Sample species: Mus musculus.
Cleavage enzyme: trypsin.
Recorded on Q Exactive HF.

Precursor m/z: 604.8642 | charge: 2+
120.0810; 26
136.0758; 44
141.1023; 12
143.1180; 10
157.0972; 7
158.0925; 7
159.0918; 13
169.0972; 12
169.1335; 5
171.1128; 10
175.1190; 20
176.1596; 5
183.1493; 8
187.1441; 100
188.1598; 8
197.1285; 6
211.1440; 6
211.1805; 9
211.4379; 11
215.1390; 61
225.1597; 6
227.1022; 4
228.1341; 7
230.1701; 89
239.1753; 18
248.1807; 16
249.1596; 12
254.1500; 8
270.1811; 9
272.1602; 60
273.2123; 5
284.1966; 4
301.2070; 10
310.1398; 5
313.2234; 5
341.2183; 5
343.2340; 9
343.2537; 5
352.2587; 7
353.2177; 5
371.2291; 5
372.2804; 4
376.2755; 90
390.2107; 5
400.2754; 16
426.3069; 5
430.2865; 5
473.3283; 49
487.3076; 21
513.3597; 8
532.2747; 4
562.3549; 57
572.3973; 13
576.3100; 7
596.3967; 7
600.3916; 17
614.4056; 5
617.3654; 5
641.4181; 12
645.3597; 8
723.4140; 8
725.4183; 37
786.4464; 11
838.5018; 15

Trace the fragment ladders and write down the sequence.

From precursor m/z 604.8642 and charge 2+, the neutral mass comes to 1207.714 Da.

y fragments, read from the C-terminus, starting with one water and one proton (19.018):
y1 376.2755: +357.2577 = K(+229.16)
y2 562.3549: +186.0794 = W
y3 725.4183: +163.0634 = Y
y4 838.5018: +113.0835 = L/I
How far from the last y ion to MH+? 370.22 = a gap of unknown composition

b ladder as read from the N-terminus, with a proton (1.007) as the base:
b2 215.1390: +214.1317 = possibly L/I + T
b3 272.1602: +57.0212 = G
b4 371.2291: +99.0689 = V

Sequence with mass gaps: {214.1317}GVLYWK[TMT6plex]. L stands for leucine or isoleucine, which have the same mass.

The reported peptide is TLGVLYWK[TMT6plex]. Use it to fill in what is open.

TL weighs 214.132, for the gap of 214.1317.
The peptide's calculated mass is 1207.717 Da.

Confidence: very strong
Interpreted peaks:
imm(Y) 136.08
internal-LG-28 143.12
internal-GV 157.10
imm(W) 159.09
internal-LG 171.11
a2 187.14
b2-18 197.13
b2 215.14
whole tag 230.17
b3-18 254.15
internal-LGV 270.18
b3 272.16
a4 343.23
b4-18 353.22
b4 371.23
y1 376.28
y2 562.35
y3 725.42
y4 838.50